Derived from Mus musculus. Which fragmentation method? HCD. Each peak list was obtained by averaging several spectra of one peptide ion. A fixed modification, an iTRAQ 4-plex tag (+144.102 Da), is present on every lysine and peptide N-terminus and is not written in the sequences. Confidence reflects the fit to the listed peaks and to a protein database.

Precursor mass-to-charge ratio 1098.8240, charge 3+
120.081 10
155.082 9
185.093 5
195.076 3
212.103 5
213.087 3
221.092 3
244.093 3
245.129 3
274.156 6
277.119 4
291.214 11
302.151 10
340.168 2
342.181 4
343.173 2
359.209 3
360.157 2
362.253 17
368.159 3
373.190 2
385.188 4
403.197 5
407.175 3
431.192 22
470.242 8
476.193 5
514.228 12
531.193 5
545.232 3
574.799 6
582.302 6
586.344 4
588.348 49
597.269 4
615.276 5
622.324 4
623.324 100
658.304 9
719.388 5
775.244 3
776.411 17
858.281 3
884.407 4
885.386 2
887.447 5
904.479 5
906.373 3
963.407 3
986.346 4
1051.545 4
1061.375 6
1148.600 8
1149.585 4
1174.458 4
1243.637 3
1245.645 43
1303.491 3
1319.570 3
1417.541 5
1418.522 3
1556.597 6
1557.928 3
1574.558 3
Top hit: M[Oxidation]DS[Phospho]SNTQGIENPGFETTPPFQGMPEAK
Confidence: probable
Close rivals: M[Oxidation]DSS[Phospho]NTQGIENPGFETTPPFQGMPEAK (unlikely)
The peaks do not settle the modification site.
Mods: oxidation on M1 and phosphorylation on S3 | Chemical formula: C132[13C]6H213N34[15N]2O51PS2 | Calculated monoisotopic mass: 3293.4501 Da | Bond coverage: 15 of 26 | Order taken from the database: M1-D2, S3-N5, T6-G8, P12-T17, P24-E25
Peak identities (top candidate):
y10 2+: 623.32
y4: 588.35
y10: 1245.65
int SNTQ: 431.19
y6: 776.41
y2: 362.25
y1: 291.21
int PGF: 302.15
imm(F): 120.08
int PG: 155.08
int PPFQGM: 658.30
int PPFQ: 470.24
y9: 1148.60
y9 2+: 574.80
b8: 1061.38
y7: 904.48
int NP: 212.10
y5: 719.39
b11: 1417.54
b3-H3PO4: 476.19
y7-NH3: 887.45
b7-H2O: 986.35
int PPF: 342.18
int FE: 277.12
y9 isotope: 1149.59
b9: 1174.46
y8: 1051.55
b11-H3PO4: 1319.57
b7-H3PO4: 906.37
b5: 775.24
b2: 407.18
int EN: 244.09
b10: 1303.49
b8-H3PO4: 963.41
b6-H2O: 858.28
int PF: 245.13
b11 isotope: 1418.52
b2-CH4SO: 343.17
int PFQ: 373.19